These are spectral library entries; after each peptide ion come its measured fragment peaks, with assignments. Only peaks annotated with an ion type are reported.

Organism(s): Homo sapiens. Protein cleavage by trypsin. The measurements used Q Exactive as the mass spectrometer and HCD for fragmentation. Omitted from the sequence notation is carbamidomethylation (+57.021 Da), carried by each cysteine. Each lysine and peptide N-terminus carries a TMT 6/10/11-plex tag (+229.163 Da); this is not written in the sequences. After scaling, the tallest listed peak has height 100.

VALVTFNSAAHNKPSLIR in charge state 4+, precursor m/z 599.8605
1056.673	6 y7
942.631	5 y6
884.492	6 y14-NH3^2
833.968	6 y13-NH3^2
768.944	24 y12^2
760.433	11 y12-NH3^2
713.477	37 b5
712.423	20 y11^2 iso1
711.923	19 y11^2
695.466	25 b5-H2O
668.405	13 y10^2
632.889	25 y9^2
612.428	60 b4
597.370	33 y8^2
585.373	21 y5
567.365	5 y5-H2O
528.840	19 y7^2
513.360	100 b3
485.365	8 a3
471.819	10 y6^2
400.276	55 b2
329.238	18 b1
301.244	8 a1
273.119	5 internal NSA
262.118	6 internal FN
230.170	61 intact tag
202.082	6 internal NS
175.119	54 y1
120.081	83 imm F
Confidence: 99%

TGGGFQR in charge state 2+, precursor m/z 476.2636
649.350	43 b5
621.355	60 a5
621.309	16 y6
604.278	8 y6-NH3
502.282	100 b4
474.288	12 a4
445.262	9 b3
331.217	23 b1
303.223	5 a1
303.178	8 y2
286.151	10 y2-NH3
230.170	85 intact tag
175.119	90 y1
158.092	29 y1-NH3
120.081	44 imm F
Confidence: 90%